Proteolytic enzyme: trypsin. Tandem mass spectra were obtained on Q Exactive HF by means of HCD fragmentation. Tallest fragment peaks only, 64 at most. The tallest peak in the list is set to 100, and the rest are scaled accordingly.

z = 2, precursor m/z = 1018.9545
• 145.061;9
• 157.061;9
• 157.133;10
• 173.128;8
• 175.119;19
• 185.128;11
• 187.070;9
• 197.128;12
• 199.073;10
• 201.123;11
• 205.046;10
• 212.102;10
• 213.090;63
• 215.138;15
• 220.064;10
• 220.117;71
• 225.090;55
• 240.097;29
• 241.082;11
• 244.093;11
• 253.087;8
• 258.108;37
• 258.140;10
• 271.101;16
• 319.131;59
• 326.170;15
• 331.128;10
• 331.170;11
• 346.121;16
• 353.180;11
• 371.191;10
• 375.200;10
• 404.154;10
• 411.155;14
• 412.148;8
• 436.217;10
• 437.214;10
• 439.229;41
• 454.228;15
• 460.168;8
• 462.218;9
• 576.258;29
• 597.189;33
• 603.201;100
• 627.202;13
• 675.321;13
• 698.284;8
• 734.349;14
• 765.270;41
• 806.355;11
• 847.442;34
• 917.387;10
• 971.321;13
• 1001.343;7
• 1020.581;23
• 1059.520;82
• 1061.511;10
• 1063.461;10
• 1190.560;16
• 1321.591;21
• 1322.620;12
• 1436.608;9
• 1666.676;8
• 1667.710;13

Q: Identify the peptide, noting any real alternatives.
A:
1. EQLTEDMMPDINNSMLR (prob. 99%)

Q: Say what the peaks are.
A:
y1	175.119
b2-H2O	240.097
b2-NH3	241.082
b2	258.108
PDI internal	326.170
TED internal	346.121
b3-H2O	353.180
b3	371.191
b4-H2O	454.228
y7	847.442
y9	1059.520
y10	1190.560
y11	1321.591

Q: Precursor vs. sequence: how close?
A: Theoretical m/z = 1018.9579, thus error = -3.4 ppm.

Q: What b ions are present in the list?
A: b2 and b3.